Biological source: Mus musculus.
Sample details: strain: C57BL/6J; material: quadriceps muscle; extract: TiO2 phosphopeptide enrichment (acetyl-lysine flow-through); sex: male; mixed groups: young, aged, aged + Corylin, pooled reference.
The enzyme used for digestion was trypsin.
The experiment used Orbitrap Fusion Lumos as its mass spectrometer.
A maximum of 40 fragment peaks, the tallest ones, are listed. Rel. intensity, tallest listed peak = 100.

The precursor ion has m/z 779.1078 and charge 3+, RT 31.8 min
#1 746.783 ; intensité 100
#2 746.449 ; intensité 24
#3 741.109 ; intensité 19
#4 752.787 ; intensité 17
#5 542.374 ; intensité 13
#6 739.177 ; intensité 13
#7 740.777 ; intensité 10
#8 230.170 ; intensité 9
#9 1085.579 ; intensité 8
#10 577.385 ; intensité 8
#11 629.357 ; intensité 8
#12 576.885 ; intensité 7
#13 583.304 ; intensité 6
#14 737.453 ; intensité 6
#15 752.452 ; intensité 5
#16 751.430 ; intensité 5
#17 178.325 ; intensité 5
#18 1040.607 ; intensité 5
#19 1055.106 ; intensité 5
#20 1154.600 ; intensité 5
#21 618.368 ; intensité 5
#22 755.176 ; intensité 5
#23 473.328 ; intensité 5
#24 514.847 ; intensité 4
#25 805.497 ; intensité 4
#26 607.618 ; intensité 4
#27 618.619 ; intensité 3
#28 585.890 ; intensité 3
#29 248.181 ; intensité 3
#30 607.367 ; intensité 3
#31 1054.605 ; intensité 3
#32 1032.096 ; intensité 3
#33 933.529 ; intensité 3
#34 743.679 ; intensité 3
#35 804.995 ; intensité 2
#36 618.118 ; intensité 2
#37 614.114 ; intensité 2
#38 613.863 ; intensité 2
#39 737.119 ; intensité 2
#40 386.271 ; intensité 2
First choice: [TMT6plex]-RAGDVLEDS[Phospho]PK[TMT6plex]RPK[TMT6plex]
Probability: 90%
Not ruled out: none
Intensity explained: 28%; Cleavages seen: 5 of 13; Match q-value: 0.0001; From protein: Hepatoma-derived growth factor (Hdgf, P51859); Location: 157-170; Measured neutral mass: 2334.302 Da; Order not shown by the fragments: A2-D4, V5-D8, P10-R12, P13-K14
Fragment ions: 230.17 [tag ion], 386.27 [b1], 473.33 [y2], 542.37 [y5++], 576.89 [y6-H3PO4++], 577.39 [y6-H3PO4++ isotope], 629.36 [b4], 746.45 [precursor-H3PO4+++], 805.00 [y10-H3PO4++], 805.50 [y10-H3PO4++ isotope], 1085.58 [b8], 1154.60 [b9-H3PO4]